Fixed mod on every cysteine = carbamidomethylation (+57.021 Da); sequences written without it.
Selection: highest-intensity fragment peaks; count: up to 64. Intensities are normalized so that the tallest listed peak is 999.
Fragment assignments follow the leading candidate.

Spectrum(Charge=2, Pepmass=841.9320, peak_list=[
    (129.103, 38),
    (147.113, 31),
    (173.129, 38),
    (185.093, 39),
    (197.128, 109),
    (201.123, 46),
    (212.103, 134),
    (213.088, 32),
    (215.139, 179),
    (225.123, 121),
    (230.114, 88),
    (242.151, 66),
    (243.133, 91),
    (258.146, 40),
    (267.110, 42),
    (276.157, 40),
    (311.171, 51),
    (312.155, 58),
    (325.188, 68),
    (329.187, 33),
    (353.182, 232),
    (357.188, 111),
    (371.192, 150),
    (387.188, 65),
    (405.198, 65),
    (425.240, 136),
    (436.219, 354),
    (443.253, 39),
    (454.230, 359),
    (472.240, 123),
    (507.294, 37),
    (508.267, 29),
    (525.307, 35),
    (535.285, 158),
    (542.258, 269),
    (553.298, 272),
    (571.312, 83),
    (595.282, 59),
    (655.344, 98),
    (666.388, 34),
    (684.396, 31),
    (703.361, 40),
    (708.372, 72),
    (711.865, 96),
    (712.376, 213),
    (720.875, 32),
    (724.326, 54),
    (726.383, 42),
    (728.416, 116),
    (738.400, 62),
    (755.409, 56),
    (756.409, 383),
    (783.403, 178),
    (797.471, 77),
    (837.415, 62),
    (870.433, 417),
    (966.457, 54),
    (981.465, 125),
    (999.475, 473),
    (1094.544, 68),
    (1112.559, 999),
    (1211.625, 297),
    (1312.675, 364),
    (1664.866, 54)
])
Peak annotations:
  147.11 y1
  276.16 y2
  405.20 y3
  542.26 y4
  655.34 y5
  726.38 y6
  783.40 y7
  870.43 y8
  999.48 y9
  1112.56 y10
  1211.63 y11
  1312.68 y12
  720.88 y13^2
  243.13 b2
  371.19 b3
  472.24 b4
  571.31 b5
  684.40 b6
  129.10 y1-H2O
  258.15 y2-H2O
  387.19 y3-H2O
  708.37 y6-H2O
  981.47 y9-H2O
  1094.54 y10-H2O
  711.87 y13-H2O^2
  225.12 b2-H2O
  353.18 b3-H2O
  454.23 b4-H2O
  553.30 b5-H2O
  666.39 b6-H2O
  215.14 a2
  173.13 internal TV-CO
  201.12 internal TV
  212.10 internal QT-H2O
  230.11 internal QT
  242.15 internal LQ
  267.11 internal HE
  443.25 internal TVLE
Top candidate: ELQTVLESGALHEEK
Assignment confidence: very high, 99%
Alternative assignments: n/a
Modified residues: none
Elemental formula: C72H119N19O27
Theoretical neutral mass: 1681.8523 Da
Precursor error: -1.7 ppm
Precursor neutral mass: 1681.849 Da
Stretches of unproven order: E1-L2

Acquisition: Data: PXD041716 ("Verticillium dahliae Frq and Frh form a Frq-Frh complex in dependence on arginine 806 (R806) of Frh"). The biological material was derived from Verticillium dahliae JR2. Sample conditions: strain: JR2; material: mycelium; medium: simulated xylem medium; time: 2 days; extract: GFP pull-down eluate. Proteins were proteolysed with trypsin. Mass spectrometer used: Q Exactive HF. Fragment m/z values are singly charged equivalents where a charge could be assigned, and as recorded otherwise.